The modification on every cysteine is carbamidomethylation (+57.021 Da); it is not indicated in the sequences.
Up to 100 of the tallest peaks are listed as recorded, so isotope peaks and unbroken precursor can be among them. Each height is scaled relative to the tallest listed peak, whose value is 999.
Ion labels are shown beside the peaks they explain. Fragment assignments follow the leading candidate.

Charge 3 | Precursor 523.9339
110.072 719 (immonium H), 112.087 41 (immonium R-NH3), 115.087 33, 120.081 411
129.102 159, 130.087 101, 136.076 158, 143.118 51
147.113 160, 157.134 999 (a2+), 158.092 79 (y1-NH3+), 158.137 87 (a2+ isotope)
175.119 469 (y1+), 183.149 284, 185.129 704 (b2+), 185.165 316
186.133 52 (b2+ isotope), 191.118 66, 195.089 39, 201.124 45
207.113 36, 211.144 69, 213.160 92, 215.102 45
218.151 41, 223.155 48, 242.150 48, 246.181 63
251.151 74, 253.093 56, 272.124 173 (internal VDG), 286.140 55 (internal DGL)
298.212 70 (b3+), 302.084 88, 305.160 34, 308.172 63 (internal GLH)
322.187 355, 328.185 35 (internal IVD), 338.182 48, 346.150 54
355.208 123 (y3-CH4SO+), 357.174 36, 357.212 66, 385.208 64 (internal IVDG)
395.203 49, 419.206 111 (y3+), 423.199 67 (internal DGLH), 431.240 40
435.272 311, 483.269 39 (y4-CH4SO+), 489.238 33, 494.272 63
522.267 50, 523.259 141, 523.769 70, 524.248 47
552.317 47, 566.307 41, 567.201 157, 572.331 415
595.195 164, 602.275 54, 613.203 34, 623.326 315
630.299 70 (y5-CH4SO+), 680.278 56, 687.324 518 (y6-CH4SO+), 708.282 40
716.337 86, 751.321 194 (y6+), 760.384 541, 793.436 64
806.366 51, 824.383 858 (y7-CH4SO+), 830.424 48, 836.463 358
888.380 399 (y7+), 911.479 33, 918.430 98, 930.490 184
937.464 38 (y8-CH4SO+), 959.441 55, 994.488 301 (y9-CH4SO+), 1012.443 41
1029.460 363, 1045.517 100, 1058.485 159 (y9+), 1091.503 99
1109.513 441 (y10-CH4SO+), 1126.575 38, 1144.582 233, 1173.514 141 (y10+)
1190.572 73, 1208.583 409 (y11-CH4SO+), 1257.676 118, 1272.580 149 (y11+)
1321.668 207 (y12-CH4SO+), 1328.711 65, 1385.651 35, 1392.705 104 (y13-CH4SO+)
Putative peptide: LAIVDGLHGM[Oxidation]QPM[Oxidation]R
Assignment confidence: 0.99
PTMs: oxidation on M10 and oxidation on M13; Calculated monoisotopic mass: 1568.7803 Da; Mass error: -0.3 ppm; Backbone bonds with an ion: 8 of 13; Neutral mass: 1568.780 Da; Residues whose order the peaks leave open: L1-A2, G6-L7, G9-Q11, P12-M13

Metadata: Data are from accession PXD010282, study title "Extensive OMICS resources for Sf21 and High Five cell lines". Species in the dataset: Spodoptera frugiperda and Trichoplusia ni. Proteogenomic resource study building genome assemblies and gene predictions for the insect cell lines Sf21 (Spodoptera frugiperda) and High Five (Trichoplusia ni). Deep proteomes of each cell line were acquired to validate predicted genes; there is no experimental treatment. Sample conditions: strain: Sf21; material: cells; extract: tryptic peptides, high pH reversed-phase prefractionated; method: MaxQuant Andromeda peak list, HCD FTMS. Enzyme: trypsin. Processing: isotope clusters collapsed and converted to charge 1; other peaks left as measured.